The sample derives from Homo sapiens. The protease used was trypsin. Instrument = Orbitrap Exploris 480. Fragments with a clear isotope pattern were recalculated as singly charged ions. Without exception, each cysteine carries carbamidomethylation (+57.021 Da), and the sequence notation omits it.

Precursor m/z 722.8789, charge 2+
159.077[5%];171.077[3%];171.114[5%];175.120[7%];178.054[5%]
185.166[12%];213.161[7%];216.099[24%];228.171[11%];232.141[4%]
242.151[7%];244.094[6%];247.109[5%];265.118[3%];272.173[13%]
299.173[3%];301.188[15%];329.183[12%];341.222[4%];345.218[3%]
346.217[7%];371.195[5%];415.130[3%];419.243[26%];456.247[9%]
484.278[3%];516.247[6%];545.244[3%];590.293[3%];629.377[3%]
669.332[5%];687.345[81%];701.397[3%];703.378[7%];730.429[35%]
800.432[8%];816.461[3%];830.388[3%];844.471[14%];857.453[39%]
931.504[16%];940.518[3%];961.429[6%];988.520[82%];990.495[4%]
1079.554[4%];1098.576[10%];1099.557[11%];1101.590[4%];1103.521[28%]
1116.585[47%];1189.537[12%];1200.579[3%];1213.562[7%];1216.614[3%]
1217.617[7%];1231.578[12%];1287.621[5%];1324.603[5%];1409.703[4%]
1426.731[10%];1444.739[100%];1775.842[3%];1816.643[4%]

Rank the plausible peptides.
SAGLQGSNPTIFPR (99%)

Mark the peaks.
159.077: b2 | 175.120: y1 | 216.099: b3 | 242.151: int. AGL | 272.173: y2 | 299.173: int. GLQ | 301.188: a4 | 329.183: b4 | 419.243: y3 | 730.429: y6 | 844.471: y7 | 931.504: y8 | 988.520: y9 | 1098.576: y10-18 | 1099.557: y10-17 | 1116.585: y10

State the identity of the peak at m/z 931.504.
m/z 931.504, ion y8, the last 8 residues (SNPTIFPR), charge 1+.

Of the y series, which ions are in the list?
y1, y2, y3, y6, y7, y8, y9 and y10.